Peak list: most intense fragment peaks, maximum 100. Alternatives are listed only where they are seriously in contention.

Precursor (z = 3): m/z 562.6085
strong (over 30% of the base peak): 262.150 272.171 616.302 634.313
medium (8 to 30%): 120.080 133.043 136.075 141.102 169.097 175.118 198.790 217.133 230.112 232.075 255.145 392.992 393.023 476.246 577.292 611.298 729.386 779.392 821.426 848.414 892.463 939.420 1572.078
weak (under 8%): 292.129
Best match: APPPSLTDC[Carbamidomethyl]IGTVDSR
Est. probability: 0.99
Modifications: carbamidomethylation on C9; Chemical formula: C70H116N20O26S; Matched intensity: 63%; From protein: Charged multivesicular body protein 5 (CHMP5, F1MZV2); Protein's organism: Bos taurus; Observed mass: 1684.804 Da
Peak identities: 133.04 is Imm-C(cam); 141.10 is a2; 169.10 is b2; 175.12 is y1; 230.11 is y4-NH3^2+; 262.15 is y2; 476.25 is y4; 577.29 is y5; 611.30 is int PPSLTD; 616.30 is y6-H2O; 634.31 is y6; 729.39 is y7-H2O; 779.39 is b8; 939.42 is b9

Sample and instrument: Sampled organism(s): Bos taurus. Recorded for this sample: strain: TBL20 (BL20 infected with Theileria annulata Hissar); material: extracellular vesicles from culture supernatant; treatment: Theileria annulata infection; time: 12 hours conditioning; medium: RPMI with 20% EV-depleted fetal calf serum; extract: ultracentrifugation EV pellet, tryptic digest. The proteins had been digested by trypsin. Mass spectrometer: Q Exactive.